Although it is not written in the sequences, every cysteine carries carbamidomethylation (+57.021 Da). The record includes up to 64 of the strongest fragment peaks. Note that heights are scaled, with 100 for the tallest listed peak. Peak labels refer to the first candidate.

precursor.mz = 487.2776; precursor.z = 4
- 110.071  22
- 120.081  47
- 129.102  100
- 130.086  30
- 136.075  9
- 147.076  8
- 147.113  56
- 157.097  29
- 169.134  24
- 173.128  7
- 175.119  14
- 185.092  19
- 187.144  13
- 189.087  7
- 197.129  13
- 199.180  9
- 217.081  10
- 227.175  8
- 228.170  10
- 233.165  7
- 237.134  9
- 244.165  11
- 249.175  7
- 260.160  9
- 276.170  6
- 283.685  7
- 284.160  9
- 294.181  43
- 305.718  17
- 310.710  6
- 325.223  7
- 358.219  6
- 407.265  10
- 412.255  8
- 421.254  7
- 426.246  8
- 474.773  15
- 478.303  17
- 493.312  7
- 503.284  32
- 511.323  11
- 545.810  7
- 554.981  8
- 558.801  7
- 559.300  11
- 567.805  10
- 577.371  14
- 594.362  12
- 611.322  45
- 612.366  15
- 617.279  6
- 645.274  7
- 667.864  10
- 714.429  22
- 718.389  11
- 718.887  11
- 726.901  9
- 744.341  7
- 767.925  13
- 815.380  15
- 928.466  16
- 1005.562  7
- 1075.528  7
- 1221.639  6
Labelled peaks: y1 = 147.113, y2 = 294.181, y3 = 407.265, y4 = 478.303, y5 = 577.371, y6 = 714.429, y7^2+ = 426.246, y8^2+ = 474.773, y9 = 1005.562, y9^2+ = 503.284, y10^2+ = 567.805, y11 = 1221.639, y11^2+ = 611.322, y12^2+ = 667.864, y13^2+ = 718.389, y14^2+ = 767.925, y15^3+ = 554.981, b2 = 185.092, b3 = 284.160, b4 = 412.255, b5 = 511.323, b6 = 612.366, y1-H2O = 129.102, y1-NH3 = 130.086, y2-H2O = 276.170, y10-H2O^2+ = 558.801, b5-H2O = 493.312, b6-H2O = 594.362, a2 = 157.097, internal-PV-CO = 169.134, internal-SE-CO = 189.087, internal-PV = 197.129, internal-SE = 217.081, internal-VK = 228.170, internal-HV = 237.134, internal-PVK = 325.223, internal-HVAL = 421.254, imm H = 110.071, imm F = 120.081, y13^2+ isotope = 718.887
Possible sequences:
1. SPVKVTLSEGPHHVALFK (confident, 99%)
PTMs: none | Precursor mass error: +1.4 ppm | Intensity explained: 77% | Species: Homo sapiens | Measured neutral mass: 1945.081 Da

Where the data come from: Sample source (organism): Homo sapiens. The sample: clinical group: histologically normal; time: adult; material: frontal cortex; extract: basic reversed-phase peptide fractionation; method: basic reversed-phase fractionation, LTQ Orbitrap Elite; fraction: 04. Protein cleavage by trypsin. These are HCD spectra.